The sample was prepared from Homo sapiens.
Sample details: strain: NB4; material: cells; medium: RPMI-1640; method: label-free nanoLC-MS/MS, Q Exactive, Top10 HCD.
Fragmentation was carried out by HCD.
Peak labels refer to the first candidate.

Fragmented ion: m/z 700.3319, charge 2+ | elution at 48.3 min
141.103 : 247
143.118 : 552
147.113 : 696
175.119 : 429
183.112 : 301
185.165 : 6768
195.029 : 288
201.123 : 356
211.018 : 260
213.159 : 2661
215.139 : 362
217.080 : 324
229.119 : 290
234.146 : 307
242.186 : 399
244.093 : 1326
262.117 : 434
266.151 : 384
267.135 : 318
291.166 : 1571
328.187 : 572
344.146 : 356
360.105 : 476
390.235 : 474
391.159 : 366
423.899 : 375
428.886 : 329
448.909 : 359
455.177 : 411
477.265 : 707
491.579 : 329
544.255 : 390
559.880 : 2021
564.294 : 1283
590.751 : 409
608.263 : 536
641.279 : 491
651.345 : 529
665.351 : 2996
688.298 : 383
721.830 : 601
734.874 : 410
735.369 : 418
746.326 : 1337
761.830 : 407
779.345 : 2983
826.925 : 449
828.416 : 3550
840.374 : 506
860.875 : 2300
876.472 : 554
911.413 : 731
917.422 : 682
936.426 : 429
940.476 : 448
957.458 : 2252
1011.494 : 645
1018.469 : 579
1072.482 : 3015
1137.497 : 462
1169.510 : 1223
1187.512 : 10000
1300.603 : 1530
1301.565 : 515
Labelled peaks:
ion	m/z
y1 +K	147.11
y2 +S	234.15
y3 +G	291.17
y4 +V	390.24
y5 +S	477.27
y6 +S	564.29
y7 +T	665.35
y8 +Y	828.42
y9 +E	957.46
y10 +D	1072.48
y11 +D	1187.51
y12 +L	1300.60
b2 +VL	213.16
b3 +D	328.19
y11-H2O	1169.51
a2	185.17
int LD-CO	201.12
int LD	229.12
int LDD	344.15
int DDE	360.11
Sequence: VLDDEYTSSVGSK [near certain, 99%]
Modified residues: none
Mass error: -1.6 ppm
Intensity explained: 60%
Source protein: Tyrosine-protein kinase BTK (BTK, Q06187)
Position in protein: 546-558